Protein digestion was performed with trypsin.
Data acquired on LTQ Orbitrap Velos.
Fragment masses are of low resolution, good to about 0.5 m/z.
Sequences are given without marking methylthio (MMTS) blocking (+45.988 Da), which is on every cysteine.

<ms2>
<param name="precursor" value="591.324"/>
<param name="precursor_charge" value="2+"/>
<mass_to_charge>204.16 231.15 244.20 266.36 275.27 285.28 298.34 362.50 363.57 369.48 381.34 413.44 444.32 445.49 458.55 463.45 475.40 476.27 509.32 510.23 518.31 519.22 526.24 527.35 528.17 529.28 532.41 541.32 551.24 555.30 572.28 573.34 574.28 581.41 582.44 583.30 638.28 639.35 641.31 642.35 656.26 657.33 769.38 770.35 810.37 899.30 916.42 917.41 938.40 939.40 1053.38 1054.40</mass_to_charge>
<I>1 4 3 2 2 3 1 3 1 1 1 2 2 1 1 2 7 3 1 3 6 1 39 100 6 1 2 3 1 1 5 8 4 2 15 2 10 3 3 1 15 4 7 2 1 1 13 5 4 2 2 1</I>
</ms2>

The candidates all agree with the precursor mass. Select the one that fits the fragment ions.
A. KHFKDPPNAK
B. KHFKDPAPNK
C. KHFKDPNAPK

Answer: C
Tally of matched b and y ions: 12 for A, 12 for B and 14 for C.

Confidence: 0.99
Assignments: 244.20: y2, 526.24: y5, 527.35: y9(2+), 541.32: b4, 582.44: p-H2O(2+), 638.28: b5-H2O, 641.31: y6, 642.35: y6 iso1, 656.26: b5, 657.33: b5 iso1, 769.38: y7, 770.35: y7 iso1, 916.42: y8, 917.41: y8 iso1, 938.40: b8, 939.40: b8 iso1, 1053.38: y9, 1054.40: y9 iso1